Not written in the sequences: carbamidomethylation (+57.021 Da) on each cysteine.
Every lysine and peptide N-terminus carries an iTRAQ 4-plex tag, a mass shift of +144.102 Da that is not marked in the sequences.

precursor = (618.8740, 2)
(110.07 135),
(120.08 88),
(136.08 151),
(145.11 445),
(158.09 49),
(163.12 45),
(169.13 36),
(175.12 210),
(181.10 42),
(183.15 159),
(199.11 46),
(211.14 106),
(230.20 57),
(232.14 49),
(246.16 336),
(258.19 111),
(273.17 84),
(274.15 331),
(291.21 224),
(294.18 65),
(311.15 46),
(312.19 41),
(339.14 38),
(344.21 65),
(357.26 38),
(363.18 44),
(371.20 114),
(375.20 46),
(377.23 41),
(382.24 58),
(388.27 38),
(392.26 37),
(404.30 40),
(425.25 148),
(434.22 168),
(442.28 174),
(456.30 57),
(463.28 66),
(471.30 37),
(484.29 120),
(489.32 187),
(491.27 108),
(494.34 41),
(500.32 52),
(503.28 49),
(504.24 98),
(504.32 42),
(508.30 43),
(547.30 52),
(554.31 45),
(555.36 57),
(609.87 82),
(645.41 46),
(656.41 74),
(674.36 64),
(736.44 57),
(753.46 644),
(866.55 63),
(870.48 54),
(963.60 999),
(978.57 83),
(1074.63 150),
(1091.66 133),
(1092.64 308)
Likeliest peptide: EPLPTLPLGR - very strong, 99%
Elemental formula: C54[13C]3H97N14[15N]O15; Calculated monoisotopic mass: 1235.7360 Da; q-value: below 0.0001; Protein match: Serine protease HTRA2, mitochondrial (Htra2, Q9JIY5); Order taken from the database: P7-L8
Assignments:
963.60 → y9
753.46 → y7
145.11 → intact tag
246.16 → a1
274.15 → b1
175.12 → y1
442.28 → y4
183.15 → int(PL-CO)
425.25 → y4-NH3
484.29 → b3
371.20 → b2
211.14 → int(PL)
609.87 → p-H2O++
656.41 → y6
294.18 → int(LPT-H2O)
866.55 → y8
736.44 → y7-NH3
456.30 → a3
555.36 → y5
232.14 → y2
158.09 → y1-NH3
199.11 → int(PT)
181.10 → int(PT-H2O)
312.19 → int(LPT)
377.23 → y7++

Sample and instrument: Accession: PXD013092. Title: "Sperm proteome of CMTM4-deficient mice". Source organism: Mus musculus. Sample conditions: material: sperm; itraq mix: Cmtm4 knockout and wild type. The peptides result from digestion with trypsin. The experiment used Q Exactive as its mass spectrometer.